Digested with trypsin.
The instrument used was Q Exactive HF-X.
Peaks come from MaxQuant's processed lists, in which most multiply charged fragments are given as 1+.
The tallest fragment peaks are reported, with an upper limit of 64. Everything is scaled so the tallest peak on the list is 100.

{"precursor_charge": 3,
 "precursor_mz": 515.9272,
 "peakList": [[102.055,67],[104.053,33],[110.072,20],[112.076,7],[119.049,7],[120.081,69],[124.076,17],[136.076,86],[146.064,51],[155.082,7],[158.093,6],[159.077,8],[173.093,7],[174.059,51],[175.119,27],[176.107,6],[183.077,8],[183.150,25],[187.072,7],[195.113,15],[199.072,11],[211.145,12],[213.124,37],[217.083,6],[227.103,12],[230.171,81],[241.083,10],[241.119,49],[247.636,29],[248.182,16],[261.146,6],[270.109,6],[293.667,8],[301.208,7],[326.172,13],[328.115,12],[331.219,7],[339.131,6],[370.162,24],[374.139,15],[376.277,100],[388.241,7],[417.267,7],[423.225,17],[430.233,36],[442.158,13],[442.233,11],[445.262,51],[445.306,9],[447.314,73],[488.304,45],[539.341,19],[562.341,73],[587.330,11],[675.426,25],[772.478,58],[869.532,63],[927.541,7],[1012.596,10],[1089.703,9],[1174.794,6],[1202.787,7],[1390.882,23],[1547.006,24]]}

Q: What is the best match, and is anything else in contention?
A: (+42.01)-MEASSEPPLDAK(+229.16) [0.99]

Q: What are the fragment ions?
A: 102.055: E immonium, 104.053: M immonium, 146.064: a1, 174.059: b1, 230.171: cleaved tag, 326.172: int(PLD), 374.139: b3, 376.277: y1, 423.225: int(PPLD), 447.314: y2, 562.341: y3, 675.426: y4, 772.478: y5, 869.532: y6

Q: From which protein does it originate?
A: COMM domain-containing protein 6 (COMMD6, Q7Z4G1), residues 1 to 12.

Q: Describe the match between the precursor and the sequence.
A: theoretical_mz=515.9271; error=+0.2 ppm.

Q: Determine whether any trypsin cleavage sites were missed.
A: No missed cleavages.